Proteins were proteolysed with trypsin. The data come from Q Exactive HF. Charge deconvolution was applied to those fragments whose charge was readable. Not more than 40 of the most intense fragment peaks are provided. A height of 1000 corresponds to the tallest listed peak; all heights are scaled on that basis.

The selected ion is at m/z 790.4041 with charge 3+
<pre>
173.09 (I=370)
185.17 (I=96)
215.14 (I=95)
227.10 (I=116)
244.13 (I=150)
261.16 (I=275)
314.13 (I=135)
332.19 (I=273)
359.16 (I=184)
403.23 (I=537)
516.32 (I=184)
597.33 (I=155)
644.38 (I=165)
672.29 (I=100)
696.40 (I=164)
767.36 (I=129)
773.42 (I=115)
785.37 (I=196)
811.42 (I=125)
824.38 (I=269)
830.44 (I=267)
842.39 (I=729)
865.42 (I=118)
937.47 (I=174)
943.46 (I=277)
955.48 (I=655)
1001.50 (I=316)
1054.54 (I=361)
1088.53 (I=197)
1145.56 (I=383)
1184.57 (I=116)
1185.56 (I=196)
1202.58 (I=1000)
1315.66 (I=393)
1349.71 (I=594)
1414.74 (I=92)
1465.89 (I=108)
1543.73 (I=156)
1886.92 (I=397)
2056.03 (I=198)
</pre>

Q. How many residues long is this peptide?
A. Residue count: 25.

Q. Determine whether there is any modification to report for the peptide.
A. No modification to report.

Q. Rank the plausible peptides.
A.
  TAADPESLGIVIGGSGNGEQIAANK	near certain, 99%

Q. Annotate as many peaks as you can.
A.
173.09  b2
227.10  internal PE
244.13  b3
261.16  y2
332.19  y3
359.16  b4
403.23  y4
516.32  y5
597.33  internal PESLGI
644.38  y6
672.29  b7
767.36  b8-H2O
773.42  y7
785.37  b8
824.38  b9-H2O
830.44  y8
842.39  b9
937.47  b10-H2O
955.48  b10
1001.50  y10
1054.54  b11
1088.53  y11
1145.56  y12
1184.57  y13-H2O
1185.56  y13-NH3
1202.58  y13
1315.66  y14
1414.74  y15

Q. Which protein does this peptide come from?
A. Ribose-5-phosphate isomerase B (rpiB2, A0ABY3Z6P0), residues 54 to 78.

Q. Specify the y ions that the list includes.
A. y2, y3, y4, y5, y6, y7, y8, y10, y11, y12, y13, y14 and y15.

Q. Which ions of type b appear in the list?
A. b2, b3, b4, b7, b8, b9, b10 and b11.

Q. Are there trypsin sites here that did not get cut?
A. Missed sites: 0.